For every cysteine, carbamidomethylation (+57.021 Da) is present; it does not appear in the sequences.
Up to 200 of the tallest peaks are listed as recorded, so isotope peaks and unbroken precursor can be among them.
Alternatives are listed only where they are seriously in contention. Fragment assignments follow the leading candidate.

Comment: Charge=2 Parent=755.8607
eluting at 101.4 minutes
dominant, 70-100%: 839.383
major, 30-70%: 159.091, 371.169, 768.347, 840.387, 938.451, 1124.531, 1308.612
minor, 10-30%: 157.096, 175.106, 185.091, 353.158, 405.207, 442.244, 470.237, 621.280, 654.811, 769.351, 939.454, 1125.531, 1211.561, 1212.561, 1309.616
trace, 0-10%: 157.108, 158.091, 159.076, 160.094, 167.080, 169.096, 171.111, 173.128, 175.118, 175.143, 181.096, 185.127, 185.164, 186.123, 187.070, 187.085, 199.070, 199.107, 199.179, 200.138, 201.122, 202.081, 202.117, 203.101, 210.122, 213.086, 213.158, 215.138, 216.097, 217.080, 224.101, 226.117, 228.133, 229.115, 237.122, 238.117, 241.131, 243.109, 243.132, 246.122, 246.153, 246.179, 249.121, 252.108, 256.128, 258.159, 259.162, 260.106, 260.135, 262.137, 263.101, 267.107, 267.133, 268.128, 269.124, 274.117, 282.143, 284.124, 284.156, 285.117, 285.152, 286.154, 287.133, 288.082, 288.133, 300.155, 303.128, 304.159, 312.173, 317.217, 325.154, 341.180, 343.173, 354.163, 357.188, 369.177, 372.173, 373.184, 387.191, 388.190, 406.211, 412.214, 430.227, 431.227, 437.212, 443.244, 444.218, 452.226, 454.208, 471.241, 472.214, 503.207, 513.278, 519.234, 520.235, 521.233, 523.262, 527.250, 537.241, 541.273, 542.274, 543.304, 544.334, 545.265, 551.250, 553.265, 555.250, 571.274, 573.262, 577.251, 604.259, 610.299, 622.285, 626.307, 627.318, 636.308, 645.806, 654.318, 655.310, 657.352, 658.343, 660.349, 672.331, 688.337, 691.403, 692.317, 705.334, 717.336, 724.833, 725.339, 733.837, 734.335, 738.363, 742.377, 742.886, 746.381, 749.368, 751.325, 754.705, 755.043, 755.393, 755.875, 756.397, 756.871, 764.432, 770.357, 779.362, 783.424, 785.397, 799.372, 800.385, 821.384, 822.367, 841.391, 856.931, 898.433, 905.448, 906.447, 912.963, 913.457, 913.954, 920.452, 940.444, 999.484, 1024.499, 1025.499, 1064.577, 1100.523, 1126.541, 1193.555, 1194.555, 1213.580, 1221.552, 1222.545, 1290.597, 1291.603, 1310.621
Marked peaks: y1-H2O 157.11, y1-NH3 158.09, imm W 159.09, imm W iso1 160.09, int(VA) 171.11, a2 175.11, y1 175.12, int(TP-H2O) 181.10, b2-H2O 185.09, int(ES-H2O) 199.07, int(TP) 199.11, b2 203.10, int(ES) 217.08, int(SW-CO) 246.12, int(FT) 249.12, int(WV-CO) 258.16, int(WV-CO) iso1 259.16, int(SW) 274.12, b3-H2O 282.14, int(WV) 286.15, y2-NH3 287.13, b3 300.16, y2 304.16, int(PSW-H2O) 353.16, int(PSW-H2O) iso1 354.16, int(WVA) 357.19, b4-H2O 369.18, int(PSW) 371.17, int(PSW) iso1 372.17, y3-H2O 373.18, int(SWVA) 444.22, int(PSWV) 470.24, int(PSWV) iso1 471.24, int(TPSW) 472.21, y4-NH3 503.21, y4 520.24, int(PSWVA) 541.27, int(PSWVA) iso1 542.27, a5 545.27, b5-H2O 555.25, b5 573.26, y5-NH3 604.26, y5 621.28, y5 iso1 622.29, y11-H2O++ 645.81, b6-H2O 654.32, y11++ 654.81, y11++ iso1 655.31, b6 672.33, int(PSWVAF) 688.34, y12++ 705.33, y6-NH3 751.33, y6 768.35, y6 iso1 769.35, y6 iso2 770.36, y7 839.38, y7 iso1 840.39, y7 iso2 841.39, y8 938.45, y8 iso1 939.45, y9 1124.53, y9 iso1 1125.53, y9 iso2 1126.54, y10-H2O 1193.56, y10-H2O iso1 1194.56, y10 1211.56, y10 iso1 1212.56, y11-H2O 1290.60, y11-H2O iso1 1291.60, y11 1308.61, y11 iso1 1309.62, y11 iso2 1310.62
Matches: {"TTPSWVAFTESER": 0.99}
Modifications: none
Chemical formula: C67H99N17O23
Monoisotopic mass: 1509.7100 Da
Precursor mass error: -2.1 ppm
Stretches of unproven order: E10-S11

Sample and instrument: Digest: trypsin. Measurements were performed with Q Exactive as the instrument.